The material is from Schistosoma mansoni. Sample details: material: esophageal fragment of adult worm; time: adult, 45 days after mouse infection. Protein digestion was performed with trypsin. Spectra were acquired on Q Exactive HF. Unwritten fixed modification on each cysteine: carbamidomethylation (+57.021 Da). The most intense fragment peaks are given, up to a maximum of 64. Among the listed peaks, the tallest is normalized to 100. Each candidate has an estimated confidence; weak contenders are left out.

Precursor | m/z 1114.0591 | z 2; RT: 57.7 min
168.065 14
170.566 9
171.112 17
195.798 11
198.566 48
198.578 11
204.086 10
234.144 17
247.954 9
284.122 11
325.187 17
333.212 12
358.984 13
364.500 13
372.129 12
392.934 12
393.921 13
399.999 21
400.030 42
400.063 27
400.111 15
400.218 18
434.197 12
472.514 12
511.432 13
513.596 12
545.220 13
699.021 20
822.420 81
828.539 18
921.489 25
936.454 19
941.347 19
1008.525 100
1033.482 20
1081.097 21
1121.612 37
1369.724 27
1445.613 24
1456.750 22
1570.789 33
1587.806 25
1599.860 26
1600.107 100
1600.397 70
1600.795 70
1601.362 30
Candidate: AVATEANNSTFLSVSSSDLVSK
P(correct): 0.90
Modified residues: none; Formula: C94H155N25O37; Calculated mass: 2226.1016 Da; Error: +0.9 ppm; Backbone bonds with an ion: 10 of 21; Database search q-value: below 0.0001; Organism: Schistosoma mansoni; Observed mass: 2226.104 Da; Stretches of unproven order: A1-V2, A3-N7, T10-F11, S15-L19, S21-K22
Peak identities:
168.065 14 unknown
170.566 9 unknown
171.112 17 b2
195.798 11 unknown
198.566 48 unknown
198.578 11 unknown
204.086 10 unknown
234.144 17 y2
247.954 9 unknown
284.122 11 unknown
325.187 17 b4-H2O
333.212 12 y3
358.984 13 unknown
364.500 13 unknown
372.129 12 unknown
392.934 12 unknown
393.921 13 unknown
399.999 21 unknown
400.030 42 unknown
400.063 27 unknown
400.111 15 unknown
400.218 18 unknown
434.197 12 unknown
472.514 12 unknown
511.432 13 unknown
513.596 12 unknown
545.220 13 unknown
699.021 20 unknown
822.420 81 y8
828.539 18 unknown
921.489 25 y9
936.454 19 unknown
941.347 19 unknown
1008.525 100 y10
1033.482 20 unknown
1081.097 21 unknown
1121.612 37 y11
1369.724 27 y13
1445.613 24 unknown
1456.750 22 y14
1570.789 33 y15
1587.806 25 unknown
1599.860 26 unknown
1600.107 100 unknown
1600.397 70 unknown
1600.795 70 unknown
1601.362 30 unknown